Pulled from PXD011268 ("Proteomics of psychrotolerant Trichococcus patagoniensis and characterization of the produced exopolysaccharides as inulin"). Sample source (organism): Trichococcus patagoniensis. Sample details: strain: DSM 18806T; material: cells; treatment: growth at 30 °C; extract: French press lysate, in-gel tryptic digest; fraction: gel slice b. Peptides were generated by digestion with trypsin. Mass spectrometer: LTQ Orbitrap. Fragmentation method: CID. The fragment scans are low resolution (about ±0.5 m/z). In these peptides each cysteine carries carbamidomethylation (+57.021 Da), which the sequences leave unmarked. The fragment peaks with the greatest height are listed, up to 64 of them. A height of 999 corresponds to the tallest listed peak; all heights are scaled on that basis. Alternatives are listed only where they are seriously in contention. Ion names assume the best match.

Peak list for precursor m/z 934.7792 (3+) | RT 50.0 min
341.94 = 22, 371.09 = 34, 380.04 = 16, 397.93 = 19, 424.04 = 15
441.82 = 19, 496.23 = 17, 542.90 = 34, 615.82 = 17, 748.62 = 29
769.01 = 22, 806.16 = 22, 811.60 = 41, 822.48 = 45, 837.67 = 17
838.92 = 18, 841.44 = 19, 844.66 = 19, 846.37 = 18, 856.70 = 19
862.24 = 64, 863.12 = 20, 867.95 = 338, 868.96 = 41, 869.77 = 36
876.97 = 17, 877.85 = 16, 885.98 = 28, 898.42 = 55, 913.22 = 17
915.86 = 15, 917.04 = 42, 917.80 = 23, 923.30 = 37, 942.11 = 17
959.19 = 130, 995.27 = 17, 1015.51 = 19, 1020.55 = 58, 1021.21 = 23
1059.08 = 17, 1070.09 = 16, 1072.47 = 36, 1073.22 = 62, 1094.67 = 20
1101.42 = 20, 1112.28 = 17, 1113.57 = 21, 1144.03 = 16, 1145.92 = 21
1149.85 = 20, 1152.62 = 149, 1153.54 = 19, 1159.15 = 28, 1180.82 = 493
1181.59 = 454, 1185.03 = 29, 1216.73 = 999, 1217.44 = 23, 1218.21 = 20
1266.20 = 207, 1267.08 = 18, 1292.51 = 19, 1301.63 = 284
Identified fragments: [(748.62, "y11++"), (959.19, "y15++"), (1072.47, "y17++"), (1152.62, "y18++"), (1180.82, "y19++"), (1216.73, "y20++"), (1266.20, "y21++"), (1301.63, "y22++"), (867.95, "y22+++"), (371.09, "b4"), (885.98, "b9"), (1159.15, "b12")]
Peptide: SIAVAGCNLGSEM(ox)PKDFVDWIYWK
Assignment confidence: confident
Modifications: oxidation on M13
Formula: C128H188N30O37S2
Theoretical neutral mass: 2801.3193 Da
Precursor error: -1.3 ppm
Intensity explained: 61%
Cleavages seen: 9 of 23
Protein's organism: Trichococcus patagoniensis
Measured neutral mass: 2801.316 Da
Residues the ladder does not order: S1-I2, N8-L9, G10-E12, P14-K24